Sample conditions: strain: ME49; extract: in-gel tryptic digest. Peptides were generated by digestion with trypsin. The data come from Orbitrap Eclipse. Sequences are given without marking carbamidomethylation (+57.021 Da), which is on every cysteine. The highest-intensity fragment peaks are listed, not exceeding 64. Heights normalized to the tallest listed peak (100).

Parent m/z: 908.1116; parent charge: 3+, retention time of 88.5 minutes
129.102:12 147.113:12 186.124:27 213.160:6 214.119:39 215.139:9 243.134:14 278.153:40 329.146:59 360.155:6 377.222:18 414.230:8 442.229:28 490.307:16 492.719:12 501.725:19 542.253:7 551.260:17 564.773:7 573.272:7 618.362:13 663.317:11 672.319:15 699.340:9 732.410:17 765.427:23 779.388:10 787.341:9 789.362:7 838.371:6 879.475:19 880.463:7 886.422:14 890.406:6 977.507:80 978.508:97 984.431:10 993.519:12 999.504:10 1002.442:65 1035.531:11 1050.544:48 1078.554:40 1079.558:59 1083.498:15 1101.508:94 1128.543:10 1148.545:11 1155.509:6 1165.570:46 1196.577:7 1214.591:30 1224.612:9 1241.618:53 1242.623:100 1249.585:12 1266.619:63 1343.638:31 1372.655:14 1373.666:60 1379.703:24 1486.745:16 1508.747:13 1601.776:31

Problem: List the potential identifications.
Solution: AGSPEKETSDVIELTDGNFNQLVMK
Conf.: almost certain, 99%

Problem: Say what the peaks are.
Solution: 147.113 = y(1), 278.153 = y(2), 377.222 = y(3), 490.307 = y(4), 618.362 = y(5), 732.410 = y(6), 879.475 = y(7), 993.519 = y(8), 1050.544 = y(9), 1165.570 = y(10), 1266.619 = y(11), 1379.703 = y(12), 1508.747 = y(13), 699.340 = b(7), 1002.442 = b(10), 501.725 = b(10)^2, 1101.508 = b(11), 551.260 = b(11)^2, 1214.591 = b(12), 1343.638 = b(13), 672.319 = b(13)^2, 779.388 = b(15)^2, 129.102 = y(1)-18, 1148.545 = y(10)-17, 1249.585 = y(11)-17, 984.431 = b(10)-18, 492.719 = b(10)-18^2, 1083.498 = b(11)-18, 542.253 = b(11)-18^2, 1196.577 = b(12)-18, 663.317 = b(13)-18^2, 213.160 = int(VI), 215.139 = int(LT), 243.134 = int(IE)
Further peaks fit a co-eluting peptide: NVDLMYTPDFGATITR (2+, m/z 907.45): 214.119 = b(2), 329.146 = b(3), 442.229 = b(4), 573.272 = b(5), 765.427 = y(7), 977.507 = y(9), 1078.554 = y(10), 1241.618 = y(11), 1372.655 = y(12)